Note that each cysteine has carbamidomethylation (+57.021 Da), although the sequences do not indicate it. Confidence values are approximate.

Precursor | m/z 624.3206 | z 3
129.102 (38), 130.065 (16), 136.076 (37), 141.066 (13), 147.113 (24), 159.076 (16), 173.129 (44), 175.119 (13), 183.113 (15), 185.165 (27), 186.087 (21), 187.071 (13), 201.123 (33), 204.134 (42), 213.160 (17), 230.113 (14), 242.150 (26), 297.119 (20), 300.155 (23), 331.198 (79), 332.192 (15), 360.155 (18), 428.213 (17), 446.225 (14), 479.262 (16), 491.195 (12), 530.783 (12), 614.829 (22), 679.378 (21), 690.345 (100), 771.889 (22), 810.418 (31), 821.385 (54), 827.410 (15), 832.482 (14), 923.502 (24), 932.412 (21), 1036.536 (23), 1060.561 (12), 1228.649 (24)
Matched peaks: y1 at 147.113, y2 at 204.134, y3 at 332.192, y4 at 479.262, y6 at 679.378, y7 at 810.418, y8 at 923.502, y9 at 1060.561, y9^2 at 530.783, y11 at 1228.649, y11^2 at 614.829, y14^2 at 771.889, b2 at 201.123, y1-H2O at 129.102, y15-NH3^2 at 827.410, b2-H2O at 183.113, a2 at 173.129
Likeliest peptide: VTQGQEPAHLMSLFQGK
Est. probability: 99%
Monoisotopic mass: 1869.9407 Da | Cleavages seen: 11 of 16 | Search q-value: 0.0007 | Measured neutral mass: 1869.940 Da

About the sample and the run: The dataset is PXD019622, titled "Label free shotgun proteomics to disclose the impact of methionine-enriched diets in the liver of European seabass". Sampled organism(s): Dicentrarchus labrax. Protein cleavage by trypsin. The instrument in this experiment was Q Exactive.